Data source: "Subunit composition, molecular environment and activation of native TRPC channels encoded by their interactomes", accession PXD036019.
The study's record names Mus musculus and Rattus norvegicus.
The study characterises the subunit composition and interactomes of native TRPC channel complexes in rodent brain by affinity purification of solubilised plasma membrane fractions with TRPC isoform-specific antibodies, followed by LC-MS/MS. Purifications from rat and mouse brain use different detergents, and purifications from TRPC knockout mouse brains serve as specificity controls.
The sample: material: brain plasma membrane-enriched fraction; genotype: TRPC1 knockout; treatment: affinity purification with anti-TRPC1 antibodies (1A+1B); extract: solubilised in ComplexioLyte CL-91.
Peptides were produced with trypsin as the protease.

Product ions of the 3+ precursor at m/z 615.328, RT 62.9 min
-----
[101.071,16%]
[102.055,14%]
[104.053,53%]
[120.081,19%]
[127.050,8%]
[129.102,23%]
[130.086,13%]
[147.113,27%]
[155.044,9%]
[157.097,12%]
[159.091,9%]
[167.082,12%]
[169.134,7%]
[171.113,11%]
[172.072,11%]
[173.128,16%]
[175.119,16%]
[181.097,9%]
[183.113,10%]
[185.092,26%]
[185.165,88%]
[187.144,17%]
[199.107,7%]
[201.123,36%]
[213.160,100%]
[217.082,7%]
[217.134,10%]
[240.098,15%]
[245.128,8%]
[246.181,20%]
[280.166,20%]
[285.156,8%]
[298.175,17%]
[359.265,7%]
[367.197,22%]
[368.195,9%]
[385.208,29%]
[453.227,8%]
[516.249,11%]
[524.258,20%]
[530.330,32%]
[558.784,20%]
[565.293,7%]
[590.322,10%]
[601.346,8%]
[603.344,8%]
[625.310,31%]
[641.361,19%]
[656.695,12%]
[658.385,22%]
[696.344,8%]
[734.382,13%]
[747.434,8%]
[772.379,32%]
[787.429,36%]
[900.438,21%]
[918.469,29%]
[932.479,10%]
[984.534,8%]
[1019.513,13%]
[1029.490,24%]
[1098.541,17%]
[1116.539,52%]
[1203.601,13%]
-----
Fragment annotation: y1 147.11, y2 246.18, y3 359.27, y5 530.33, y6 658.39, y7 787.43, y8 918.47, y9 1019.51, y10 2+ 558.78, y11 1203.60, b2 213.16, b6 641.36, y1-H2O 129.10, y1-NH3 130.09, y7-H2O 2+ 385.21, a2 185.17, int. PS-CO 157.10, int. PS-H2O 167.08, int. PT-CO 171.11, int. GN 172.07, int. SL-CO 173.13, int. PT-H2O 181.10, int. SL-H2O 183.11, int. PS 185.09, int. PT 199.11, int. SL 201.12, int. LM-CO 217.13, int. LM 245.13, int. PSL-H2O 280.17, int. GNI 285.16, int. PSL 298.18, imm. Q 101.07, imm. E 102.06, imm. M 104.05
Assignment: VLMPSLSPTMEQGNIVK [0.99]
Elemental formula: C80H138N20O25S2 | Calculated monoisotopic mass: 1842.9583 Da | Explained intensity: 64% | Bonds covered: 11 of 16 | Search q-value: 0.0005 | From protein: Pyruvate dehydrogenase protein X component, mitochondrial (Pdhx, Q8BKZ9) | Residues: 59-75 | Organism: Mus musculus | Order not fixed by the main ion series: V1-L2, M3-L6, G13-N14